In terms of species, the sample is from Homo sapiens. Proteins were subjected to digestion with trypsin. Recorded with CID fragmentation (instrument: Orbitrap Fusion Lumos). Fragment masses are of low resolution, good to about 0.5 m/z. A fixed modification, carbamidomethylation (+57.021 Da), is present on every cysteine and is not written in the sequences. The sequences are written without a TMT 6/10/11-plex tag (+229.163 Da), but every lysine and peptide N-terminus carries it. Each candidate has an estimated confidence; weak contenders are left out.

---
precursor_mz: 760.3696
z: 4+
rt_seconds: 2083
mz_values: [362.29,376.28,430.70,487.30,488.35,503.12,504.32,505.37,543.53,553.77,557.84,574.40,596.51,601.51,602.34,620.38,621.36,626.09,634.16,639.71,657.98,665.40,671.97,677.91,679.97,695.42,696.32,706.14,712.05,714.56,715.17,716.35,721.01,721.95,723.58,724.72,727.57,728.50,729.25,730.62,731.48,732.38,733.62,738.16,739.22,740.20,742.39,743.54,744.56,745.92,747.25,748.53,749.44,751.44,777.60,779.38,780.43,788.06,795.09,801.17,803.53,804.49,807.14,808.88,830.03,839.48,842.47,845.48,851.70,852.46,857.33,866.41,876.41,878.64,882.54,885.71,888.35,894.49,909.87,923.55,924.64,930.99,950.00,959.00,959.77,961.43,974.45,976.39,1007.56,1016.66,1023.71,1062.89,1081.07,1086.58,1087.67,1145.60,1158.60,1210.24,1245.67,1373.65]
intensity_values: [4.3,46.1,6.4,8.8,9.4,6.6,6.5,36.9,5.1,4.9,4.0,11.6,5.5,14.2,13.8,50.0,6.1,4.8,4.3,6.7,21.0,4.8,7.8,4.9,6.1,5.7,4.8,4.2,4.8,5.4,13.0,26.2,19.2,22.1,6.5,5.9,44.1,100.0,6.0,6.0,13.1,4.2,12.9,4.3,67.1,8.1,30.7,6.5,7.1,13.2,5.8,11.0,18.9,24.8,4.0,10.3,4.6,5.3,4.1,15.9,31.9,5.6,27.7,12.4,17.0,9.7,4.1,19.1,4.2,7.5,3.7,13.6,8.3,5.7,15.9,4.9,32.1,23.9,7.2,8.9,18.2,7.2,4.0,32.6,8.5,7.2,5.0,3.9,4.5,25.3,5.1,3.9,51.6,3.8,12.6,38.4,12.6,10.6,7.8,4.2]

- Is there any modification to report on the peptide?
  Negative.

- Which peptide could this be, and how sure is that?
  NGSLDSPGKQDTEEDEEEDEK
P(correct): 99%

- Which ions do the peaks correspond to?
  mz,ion
376.28,y1
505.37,y2
620.38,y3
749.44,y4
1007.56,y6
488.35,b3
601.51,b4
716.35,b5
803.53,b6
657.98,b9^2+
721.95,b10^2+
779.38,b11^2+
830.03,b12^2+
894.49,b13^2+
959.00,b14^2+
1016.66,b15^2+
1081.07,b16^2+
1145.60,b17^2+
1210.24,b18^2+
487.30,y2-H2O
731.48,y4-H2O
882.54,b7-H2O
621.36,y3 iso1
804.49,b6 iso1

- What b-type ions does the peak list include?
  b3, b4, b5, b6, b9, b10, b11, b12, b13, b14, b15, b16, b17 and b18.

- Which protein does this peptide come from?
  Nuclear migration protein nudC (NUDC, Q9Y266), residues 134 to 154.